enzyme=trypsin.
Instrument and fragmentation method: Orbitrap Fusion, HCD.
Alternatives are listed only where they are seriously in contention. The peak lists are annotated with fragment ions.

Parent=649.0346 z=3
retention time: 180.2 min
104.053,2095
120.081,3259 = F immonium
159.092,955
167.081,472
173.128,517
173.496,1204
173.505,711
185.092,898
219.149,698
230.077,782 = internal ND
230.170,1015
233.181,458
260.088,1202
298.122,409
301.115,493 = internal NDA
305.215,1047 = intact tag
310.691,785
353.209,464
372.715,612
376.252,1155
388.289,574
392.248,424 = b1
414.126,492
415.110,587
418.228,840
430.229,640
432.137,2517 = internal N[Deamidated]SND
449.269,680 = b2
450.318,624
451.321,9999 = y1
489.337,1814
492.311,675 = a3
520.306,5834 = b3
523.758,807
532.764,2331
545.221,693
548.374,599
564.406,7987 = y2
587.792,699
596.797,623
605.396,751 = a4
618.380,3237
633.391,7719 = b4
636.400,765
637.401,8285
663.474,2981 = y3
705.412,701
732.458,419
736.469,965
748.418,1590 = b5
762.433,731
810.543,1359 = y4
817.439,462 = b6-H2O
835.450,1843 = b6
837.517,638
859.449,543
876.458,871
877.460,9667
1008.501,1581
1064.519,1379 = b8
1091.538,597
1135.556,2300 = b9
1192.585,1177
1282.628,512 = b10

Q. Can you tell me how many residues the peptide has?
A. Residues: 13.

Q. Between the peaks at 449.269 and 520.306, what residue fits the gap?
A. The gap is 71.037, which matches alanine (A), residue mass 71.037.

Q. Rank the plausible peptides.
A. [TMTpro]-SGALN[Deamidated]SNDAFVLK[TMTpro] - very strong

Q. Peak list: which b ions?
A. b1, b2, b3, b4, b5, b6, b8, b9 and b10.